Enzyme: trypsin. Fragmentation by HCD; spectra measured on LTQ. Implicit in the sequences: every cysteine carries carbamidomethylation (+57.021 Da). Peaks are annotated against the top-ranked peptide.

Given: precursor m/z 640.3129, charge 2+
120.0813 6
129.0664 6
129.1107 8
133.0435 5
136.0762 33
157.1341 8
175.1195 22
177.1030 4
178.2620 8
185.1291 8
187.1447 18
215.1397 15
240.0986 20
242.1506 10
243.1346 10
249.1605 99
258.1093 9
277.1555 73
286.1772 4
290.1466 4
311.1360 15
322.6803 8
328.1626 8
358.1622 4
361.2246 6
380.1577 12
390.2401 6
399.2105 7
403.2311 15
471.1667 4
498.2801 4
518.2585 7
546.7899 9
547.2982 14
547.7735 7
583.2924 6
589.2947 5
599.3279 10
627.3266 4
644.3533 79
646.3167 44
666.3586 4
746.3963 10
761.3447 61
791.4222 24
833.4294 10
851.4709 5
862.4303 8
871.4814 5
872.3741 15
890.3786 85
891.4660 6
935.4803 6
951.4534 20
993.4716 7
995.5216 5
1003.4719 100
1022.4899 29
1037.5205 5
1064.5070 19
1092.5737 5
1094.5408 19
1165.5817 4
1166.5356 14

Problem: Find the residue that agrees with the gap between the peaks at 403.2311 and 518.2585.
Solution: The peaks are 115.0274 apart, matching aspartate (D) with residue mass 115.0269.

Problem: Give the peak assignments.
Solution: 175.1195 = y1 +R | 290.1466 = y2 +D | 403.2311 = y3 +I | 518.2585 = y4 +D | 589.2947 = y5 +A | 646.3167 = y6 +G | 761.3447 = y7 +D | 1003.4719 = y9 +IE | 1166.5356 = y10 +Y | 277.1555 = b2 +LY | 390.2401 = b3 +I | 872.3741 = y8-H2O | 249.1605 = a2 | 129.0664 = internal GA | 215.1397 = internal IE-CO | 243.1346 = internal IE | 358.1622 = internal IED | 136.0762 = imm. Y

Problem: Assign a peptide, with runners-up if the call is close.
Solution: LYIEDGADIDR (0.99)

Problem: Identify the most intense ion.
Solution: For m/z 1003.4719, the assignment is y9: the last 9 residues (IEDGADIDR), charge 1+.

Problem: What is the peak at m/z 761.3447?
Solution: It is y7 at m/z 761.3447: the last 7 residues (DGADIDR), charge 1+.

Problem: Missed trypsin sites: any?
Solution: Missed cleavages: none.

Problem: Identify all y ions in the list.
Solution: y1, y2, y3, y4, y5, y6, y7, y9 and y10.